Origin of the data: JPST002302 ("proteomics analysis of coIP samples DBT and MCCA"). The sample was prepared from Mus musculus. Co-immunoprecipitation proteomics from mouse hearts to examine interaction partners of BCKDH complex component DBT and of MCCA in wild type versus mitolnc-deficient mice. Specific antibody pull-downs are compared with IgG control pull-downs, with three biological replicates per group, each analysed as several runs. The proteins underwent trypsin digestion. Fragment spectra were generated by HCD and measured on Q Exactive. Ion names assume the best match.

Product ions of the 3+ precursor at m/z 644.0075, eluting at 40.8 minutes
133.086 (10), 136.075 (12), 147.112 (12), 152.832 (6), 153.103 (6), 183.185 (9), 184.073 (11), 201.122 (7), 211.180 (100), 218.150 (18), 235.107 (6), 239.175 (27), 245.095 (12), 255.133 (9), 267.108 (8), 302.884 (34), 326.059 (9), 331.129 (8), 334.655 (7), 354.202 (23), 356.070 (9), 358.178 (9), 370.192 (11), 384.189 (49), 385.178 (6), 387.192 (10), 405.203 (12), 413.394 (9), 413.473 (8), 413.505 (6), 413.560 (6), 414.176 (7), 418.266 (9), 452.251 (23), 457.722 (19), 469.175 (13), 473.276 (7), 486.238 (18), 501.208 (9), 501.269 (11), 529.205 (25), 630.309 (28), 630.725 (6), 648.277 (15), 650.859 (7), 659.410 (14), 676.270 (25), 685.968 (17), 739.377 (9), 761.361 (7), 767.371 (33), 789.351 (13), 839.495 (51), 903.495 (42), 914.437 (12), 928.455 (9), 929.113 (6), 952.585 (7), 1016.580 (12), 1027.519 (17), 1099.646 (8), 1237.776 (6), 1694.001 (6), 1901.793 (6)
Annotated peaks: y1 (147.112) | y2 (218.150) | y4 (418.266) | y6 (659.410) | y8 (903.495) | y8^2+ (452.251) | y9 (1016.580) | y11^2+ (650.859) | b2 (239.175) | b3 (354.202) | b4 (501.269) | b5 (630.309) | b6 (767.371) | b6^2+ (384.189) | b7 (914.437) | b7^2+ (457.722) | b8 (1027.519) | y2-NH3 (201.122) | y8-CH4SO (839.495) | y9-CH4SO (952.585) | y10-CH4SO (1099.646) | a2 (211.180) | a4 (473.276) | a6 (739.377) | int(PM(+15.99)) (245.095) | int(EH) (267.108) | int(LPM(+15.99)) (358.178) | int(FEH) (414.176) | int(PM(+15.99)LQ) (486.238) | int(DFEH) (529.205)
Candidates:
- (+26.02)-VLDFEHFLPM(+15.99)LQTVAK	85%
Theoretical neutral mass: 1929.0070 Da; Precursor mass error: -3.3 ppm; Backbone bonds with an ion: 11 of 15; Protein: Myosin light polypeptide 6 (Myl6, Q60605); Measured neutral mass: 1929.001 Da